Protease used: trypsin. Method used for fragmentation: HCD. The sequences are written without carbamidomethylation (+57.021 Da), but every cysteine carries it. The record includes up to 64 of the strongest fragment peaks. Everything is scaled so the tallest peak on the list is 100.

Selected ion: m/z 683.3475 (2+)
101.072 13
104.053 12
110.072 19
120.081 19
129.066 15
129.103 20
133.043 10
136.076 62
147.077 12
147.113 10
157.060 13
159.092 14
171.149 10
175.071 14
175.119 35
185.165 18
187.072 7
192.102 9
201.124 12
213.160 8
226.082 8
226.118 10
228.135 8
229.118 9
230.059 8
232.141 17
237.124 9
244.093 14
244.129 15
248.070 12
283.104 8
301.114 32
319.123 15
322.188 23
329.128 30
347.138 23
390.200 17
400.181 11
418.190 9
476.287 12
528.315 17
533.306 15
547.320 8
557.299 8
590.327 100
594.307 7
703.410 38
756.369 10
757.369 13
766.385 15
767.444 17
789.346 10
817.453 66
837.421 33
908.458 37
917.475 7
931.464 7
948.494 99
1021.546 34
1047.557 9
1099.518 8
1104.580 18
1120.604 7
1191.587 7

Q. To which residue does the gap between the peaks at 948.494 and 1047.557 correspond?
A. The peaks are 99.063 apart, matching valine (V) with residue mass 99.068.

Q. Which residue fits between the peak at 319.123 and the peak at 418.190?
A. The residue matching the gap of 99.067 is valine (V), residue mass 99.068.

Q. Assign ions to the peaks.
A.
175.12 y1+
476.29 y4+
533.31 y5+
590.33 y6+
703.41 y7+
817.45 y8+
948.49 y9+
1047.56 y10+
1104.58 y11+
175.07 b2+
319.12 b4+
418.19 b5+
931.46 y9-NH3+
157.06 b2-H2O+
244.09 b3-H2O+
301.11 b4-H2O+
400.18 b5-H2O+
147.08 a2+
390.20 a5+
201.12 internal SL
226.12 internal SGV-H2O
228.14 internal NL
244.13 internal SGV
104.05 imm M

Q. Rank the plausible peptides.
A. SSSGVMNLGGSLTR, probability 99%

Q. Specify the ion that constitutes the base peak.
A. The ion at m/z 590.327 is y6+, corresponding to the last 6 residues (GGSLTR), charge 1+.

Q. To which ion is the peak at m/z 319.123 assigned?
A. mz=319.123; ion=b4+; description=the first 4 residues (SSSG), charge 1+

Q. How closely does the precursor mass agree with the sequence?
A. Compared with the calculated m/z (683.3432), the error amounts to +6.3 ppm.